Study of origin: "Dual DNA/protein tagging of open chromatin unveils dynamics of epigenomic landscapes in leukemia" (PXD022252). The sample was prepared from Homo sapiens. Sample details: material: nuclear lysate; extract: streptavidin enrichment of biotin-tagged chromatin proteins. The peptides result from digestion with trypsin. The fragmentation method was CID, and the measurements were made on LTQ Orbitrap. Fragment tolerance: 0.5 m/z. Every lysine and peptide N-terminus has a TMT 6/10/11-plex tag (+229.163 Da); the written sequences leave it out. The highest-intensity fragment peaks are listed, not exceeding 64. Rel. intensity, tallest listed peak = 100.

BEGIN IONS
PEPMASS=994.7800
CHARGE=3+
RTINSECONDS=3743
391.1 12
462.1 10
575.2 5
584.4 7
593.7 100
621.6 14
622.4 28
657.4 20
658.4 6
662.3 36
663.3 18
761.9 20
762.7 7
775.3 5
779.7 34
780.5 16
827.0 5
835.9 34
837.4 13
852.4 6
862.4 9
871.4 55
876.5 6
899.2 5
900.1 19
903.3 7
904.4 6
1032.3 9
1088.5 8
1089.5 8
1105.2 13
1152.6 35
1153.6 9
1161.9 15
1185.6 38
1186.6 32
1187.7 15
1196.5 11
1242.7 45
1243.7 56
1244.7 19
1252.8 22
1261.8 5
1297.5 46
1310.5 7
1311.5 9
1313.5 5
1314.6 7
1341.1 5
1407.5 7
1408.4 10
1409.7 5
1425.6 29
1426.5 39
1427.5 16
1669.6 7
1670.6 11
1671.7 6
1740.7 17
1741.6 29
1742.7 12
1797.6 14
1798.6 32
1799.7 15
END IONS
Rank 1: GDAEDGEEYDDPFAGPPDTISLASER
Estimated probability: 0.99
Modified residues: only the fixed ones | Calculated monoisotopic mass: 2981.3253 Da | Intensity explained: 35% | Measured neutral mass: 2981.318 Da
Assigned peaks: 1242.7 = y12; 1185.6 = y11; 662.3 = y6; 779.7 = y15^2; 1186.6 = y11 M+1; 1425.6 = b11; 657.4 = y13^2; 761.9 = b12^2; 663.3 = y6 M+1; 1740.7 = b14; 1797.6 = b15; 837.4 = y16^2; 1105.2 = y20^2; 391.1 = y3; 462.1 = y4; 1032.3 = b8; 1088.5 = y10; 1407.5 = b11-H2O; 1669.6 = b13; 1310.5 = b10; 903.3 = b7; 876.5 = y8; 775.3 = y7